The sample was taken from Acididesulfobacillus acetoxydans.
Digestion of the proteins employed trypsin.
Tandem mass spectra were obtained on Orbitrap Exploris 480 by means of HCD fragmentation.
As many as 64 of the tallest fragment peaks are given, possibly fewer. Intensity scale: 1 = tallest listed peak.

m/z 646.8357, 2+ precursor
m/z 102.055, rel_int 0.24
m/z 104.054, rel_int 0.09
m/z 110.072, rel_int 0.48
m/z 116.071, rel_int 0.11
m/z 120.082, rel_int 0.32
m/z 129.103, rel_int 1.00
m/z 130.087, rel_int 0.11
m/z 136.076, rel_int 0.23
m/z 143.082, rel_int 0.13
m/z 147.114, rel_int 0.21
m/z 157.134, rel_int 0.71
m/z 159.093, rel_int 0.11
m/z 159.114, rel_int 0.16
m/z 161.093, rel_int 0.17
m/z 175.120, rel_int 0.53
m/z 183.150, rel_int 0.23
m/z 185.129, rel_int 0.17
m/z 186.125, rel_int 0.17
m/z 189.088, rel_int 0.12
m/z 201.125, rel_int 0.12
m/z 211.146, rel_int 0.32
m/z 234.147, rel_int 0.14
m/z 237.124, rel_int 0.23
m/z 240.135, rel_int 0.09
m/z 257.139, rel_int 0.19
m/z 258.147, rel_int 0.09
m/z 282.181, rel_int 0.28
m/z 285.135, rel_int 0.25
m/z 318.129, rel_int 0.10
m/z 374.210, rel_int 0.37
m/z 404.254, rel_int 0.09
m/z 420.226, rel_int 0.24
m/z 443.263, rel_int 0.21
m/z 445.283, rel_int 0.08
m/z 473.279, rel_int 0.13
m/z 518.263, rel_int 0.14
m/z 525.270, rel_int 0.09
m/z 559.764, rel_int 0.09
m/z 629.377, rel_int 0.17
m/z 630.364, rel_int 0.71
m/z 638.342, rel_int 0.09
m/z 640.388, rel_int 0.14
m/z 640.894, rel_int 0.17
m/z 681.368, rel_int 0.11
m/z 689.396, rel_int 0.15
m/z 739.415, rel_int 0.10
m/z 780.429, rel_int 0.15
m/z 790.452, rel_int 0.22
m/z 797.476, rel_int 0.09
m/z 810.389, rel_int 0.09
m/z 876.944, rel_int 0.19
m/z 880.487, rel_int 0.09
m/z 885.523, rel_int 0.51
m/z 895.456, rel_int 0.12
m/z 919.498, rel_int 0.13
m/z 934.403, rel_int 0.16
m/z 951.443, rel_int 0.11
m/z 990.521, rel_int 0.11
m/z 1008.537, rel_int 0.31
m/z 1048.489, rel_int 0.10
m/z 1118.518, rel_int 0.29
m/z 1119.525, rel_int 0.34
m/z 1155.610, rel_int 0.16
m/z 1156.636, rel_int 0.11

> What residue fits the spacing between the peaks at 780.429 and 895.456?
Measured gap 115.027 versus residue mass 115.027: a match to aspartate (D).

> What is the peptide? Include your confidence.
HFLDVGVGSFSK (confidence 0.99)

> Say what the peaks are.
{"110.072": "imm. H", "120.082": "imm. F", "129.103": "y1-H2O", "130.087": "y1-NH3", "147.114": "y1", "234.147": "y2", "257.139": "a2", "285.135": "b2", "525.270": "y5", "780.429": "y8", "895.456": "y9", "1008.537": "y10", "1155.610": "y11"}
Probably mixed in: STSGKVFDEAETWVKEK, charge 3, m/z 647.66; its peaks: b2 189.088, y3 404.254, y6 790.452, y7 919.498, b9 951.443